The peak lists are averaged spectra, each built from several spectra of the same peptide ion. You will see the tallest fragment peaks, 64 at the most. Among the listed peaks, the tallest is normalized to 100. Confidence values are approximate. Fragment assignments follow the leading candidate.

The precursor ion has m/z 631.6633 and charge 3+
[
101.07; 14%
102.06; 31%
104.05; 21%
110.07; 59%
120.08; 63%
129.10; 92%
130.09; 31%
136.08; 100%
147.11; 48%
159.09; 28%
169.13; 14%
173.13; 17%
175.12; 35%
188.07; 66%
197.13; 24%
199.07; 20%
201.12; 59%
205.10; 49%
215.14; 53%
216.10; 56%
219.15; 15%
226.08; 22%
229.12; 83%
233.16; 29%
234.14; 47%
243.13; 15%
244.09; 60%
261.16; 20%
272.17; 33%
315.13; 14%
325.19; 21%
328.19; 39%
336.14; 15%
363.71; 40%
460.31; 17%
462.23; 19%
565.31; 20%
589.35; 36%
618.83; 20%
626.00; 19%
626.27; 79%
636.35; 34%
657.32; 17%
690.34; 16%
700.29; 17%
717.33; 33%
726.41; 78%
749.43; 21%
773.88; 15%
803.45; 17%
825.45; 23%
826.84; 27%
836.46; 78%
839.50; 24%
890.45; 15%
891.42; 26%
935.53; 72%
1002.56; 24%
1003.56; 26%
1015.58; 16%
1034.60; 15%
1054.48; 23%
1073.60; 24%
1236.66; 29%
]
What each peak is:
147.11,y1
234.14,y2
460.31,y4
589.35,y5
726.41,y6
363.71,y6(2+)
839.50,y7
1002.56,y8
1073.60,y9
1236.66,y10
618.83,y10(2+)
825.45,y14(2+)
244.09,b2
315.13,b3
657.32,b6
891.42,b8
1054.48,b9
717.33,b12(2+)
773.88,b13(2+)
129.10,y1-18
130.09,y1-17
226.08,b2-18
216.10,a2
102.06,E immonium
110.07,H immonium
136.08,Y immonium
1003.56,y8 13C
Interpretation: NEADKVYAYIHEILSK
Confidence in the match: very high
Could also be: none in contention
Modified residues: none
Molecular formula: C86H133N21O27
Cleavages seen: 12 of 15
Residues whose order the peaks leave open: N1-E2, D4-V6

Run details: Species of origin: Escherichia coli. Fragmentation was carried out by HCD.